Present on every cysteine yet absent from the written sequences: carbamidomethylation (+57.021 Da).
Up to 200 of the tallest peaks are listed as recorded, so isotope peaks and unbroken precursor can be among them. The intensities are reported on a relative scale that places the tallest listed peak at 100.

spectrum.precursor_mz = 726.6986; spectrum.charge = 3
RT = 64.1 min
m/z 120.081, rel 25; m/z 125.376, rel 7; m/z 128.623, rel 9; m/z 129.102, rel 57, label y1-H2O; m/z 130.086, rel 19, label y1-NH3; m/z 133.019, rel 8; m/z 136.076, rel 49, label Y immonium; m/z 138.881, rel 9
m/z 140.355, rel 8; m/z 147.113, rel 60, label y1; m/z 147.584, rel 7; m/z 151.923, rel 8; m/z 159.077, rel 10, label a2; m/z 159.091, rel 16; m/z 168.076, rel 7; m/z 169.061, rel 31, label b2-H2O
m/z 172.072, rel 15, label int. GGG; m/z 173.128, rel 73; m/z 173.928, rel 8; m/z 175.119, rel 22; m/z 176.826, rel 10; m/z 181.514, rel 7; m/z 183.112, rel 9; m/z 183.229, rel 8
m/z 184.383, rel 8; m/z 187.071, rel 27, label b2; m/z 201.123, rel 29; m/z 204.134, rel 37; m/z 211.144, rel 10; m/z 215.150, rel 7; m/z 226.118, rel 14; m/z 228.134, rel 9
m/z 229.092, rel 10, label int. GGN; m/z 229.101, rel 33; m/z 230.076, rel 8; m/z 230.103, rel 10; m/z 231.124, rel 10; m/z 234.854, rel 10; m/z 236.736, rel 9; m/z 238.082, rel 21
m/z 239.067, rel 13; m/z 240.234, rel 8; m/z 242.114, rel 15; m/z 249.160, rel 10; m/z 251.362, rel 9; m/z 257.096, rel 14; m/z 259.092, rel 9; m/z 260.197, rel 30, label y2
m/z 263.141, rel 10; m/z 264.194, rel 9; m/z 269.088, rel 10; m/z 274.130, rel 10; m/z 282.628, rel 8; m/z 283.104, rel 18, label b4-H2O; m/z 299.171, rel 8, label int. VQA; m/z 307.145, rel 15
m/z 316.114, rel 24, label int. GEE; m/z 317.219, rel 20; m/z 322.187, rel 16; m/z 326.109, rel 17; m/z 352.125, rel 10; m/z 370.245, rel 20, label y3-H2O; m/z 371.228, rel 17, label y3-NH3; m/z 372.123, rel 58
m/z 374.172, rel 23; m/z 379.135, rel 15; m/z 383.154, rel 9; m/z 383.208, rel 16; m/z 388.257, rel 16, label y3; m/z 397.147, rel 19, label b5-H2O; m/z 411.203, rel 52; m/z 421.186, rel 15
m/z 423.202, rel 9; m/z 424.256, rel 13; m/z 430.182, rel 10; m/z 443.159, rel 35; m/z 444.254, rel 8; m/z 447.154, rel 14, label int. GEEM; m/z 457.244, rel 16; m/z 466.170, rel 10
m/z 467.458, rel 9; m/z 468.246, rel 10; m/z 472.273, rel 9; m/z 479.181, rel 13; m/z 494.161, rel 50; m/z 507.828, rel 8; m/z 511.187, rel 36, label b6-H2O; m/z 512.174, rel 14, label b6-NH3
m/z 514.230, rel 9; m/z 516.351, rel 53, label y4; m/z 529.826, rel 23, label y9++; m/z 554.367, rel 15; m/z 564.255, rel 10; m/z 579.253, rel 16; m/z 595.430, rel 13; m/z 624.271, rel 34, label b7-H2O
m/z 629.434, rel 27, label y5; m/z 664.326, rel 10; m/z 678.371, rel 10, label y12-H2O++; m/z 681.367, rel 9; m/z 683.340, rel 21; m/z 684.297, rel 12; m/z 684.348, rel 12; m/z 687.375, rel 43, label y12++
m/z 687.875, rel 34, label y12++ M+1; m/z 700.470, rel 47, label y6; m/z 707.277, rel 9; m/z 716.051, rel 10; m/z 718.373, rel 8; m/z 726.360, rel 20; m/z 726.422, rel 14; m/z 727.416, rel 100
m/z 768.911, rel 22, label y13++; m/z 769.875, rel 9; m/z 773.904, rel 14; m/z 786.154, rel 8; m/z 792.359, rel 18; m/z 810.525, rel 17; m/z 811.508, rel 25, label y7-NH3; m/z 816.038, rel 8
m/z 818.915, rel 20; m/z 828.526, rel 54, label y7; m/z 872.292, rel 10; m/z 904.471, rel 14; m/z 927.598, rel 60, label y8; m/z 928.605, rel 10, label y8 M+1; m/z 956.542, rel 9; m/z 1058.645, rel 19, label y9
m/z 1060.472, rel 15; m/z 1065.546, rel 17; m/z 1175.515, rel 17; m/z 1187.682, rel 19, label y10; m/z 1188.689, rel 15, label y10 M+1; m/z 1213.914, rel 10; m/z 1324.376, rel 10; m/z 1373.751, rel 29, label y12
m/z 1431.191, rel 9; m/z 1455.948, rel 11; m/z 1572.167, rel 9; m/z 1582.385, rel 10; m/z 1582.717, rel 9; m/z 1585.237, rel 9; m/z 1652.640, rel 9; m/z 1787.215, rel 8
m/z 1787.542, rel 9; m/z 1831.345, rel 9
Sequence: EGGGNNLYGEEMVQALKQLK
Assignment confidence: very high
Theoretical neutral mass: 2177.0787 Da
Error: -2.2 ppm
Explained intensity: 38%
Bonds covered: 13 of 19
Protein match: Glutathione synthetase (GSS, P48637)
Taxon: Homo sapiens
Residues the ladder does not order: E1-G2, G3-L7, G9-E10

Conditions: In terms of species, the sample is from Homo sapiens. Proteins were proteolysed with trypsin. Ion dissociation was performed by HCD.